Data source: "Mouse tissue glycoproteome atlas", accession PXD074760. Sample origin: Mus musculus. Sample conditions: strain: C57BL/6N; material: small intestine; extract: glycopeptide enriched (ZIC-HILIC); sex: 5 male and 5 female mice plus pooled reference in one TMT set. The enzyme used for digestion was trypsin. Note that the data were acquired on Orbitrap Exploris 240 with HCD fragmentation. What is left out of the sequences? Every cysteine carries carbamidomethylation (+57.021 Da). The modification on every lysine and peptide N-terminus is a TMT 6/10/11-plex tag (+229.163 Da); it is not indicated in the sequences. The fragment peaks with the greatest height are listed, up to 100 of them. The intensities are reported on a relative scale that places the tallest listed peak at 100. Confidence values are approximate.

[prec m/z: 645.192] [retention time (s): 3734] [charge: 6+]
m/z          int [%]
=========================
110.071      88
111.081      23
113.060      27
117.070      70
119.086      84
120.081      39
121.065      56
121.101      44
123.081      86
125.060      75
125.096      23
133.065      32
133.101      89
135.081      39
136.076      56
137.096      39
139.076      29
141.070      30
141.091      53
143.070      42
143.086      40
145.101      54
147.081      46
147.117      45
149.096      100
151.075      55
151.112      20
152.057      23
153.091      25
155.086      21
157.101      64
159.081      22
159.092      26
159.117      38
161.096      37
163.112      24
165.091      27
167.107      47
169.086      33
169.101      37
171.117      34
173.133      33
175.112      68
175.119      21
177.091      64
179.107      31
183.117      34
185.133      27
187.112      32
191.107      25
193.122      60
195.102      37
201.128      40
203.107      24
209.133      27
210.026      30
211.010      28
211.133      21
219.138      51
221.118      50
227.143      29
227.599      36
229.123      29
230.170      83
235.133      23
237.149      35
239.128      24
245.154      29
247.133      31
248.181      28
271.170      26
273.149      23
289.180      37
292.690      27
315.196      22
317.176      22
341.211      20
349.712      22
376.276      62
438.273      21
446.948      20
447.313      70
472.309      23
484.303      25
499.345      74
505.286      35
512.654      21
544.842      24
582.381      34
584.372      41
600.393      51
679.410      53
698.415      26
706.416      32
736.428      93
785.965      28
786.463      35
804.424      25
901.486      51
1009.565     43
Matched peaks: imm H at 110.071; imm Y at 136.076; imm W at 159.092; whole tag at 230.170; y3++ at 292.690; y4++ at 349.712; y1 at 376.276; y2 at 447.313; b3 at 499.345; y7++ at 505.286; b4-H2O at 582.381; y3 at 584.372; b4 at 600.393; b9++ at 679.410; y4 at 698.415; b10++ at 736.428; b11++ at 785.965; b6 at 786.463; b7 at 901.486; y7 at 1009.565
Proposed peptide: LGVTADDVKNVIIWGNHSSTQYPDVNHAK (0.90)
Cleavages seen: 12 of 28; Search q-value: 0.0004; From protein: Malate dehydrogenase, cytoplasmic (Mdh1, P14152); Species: Mus musculus; Observed mass: 3865.108 Da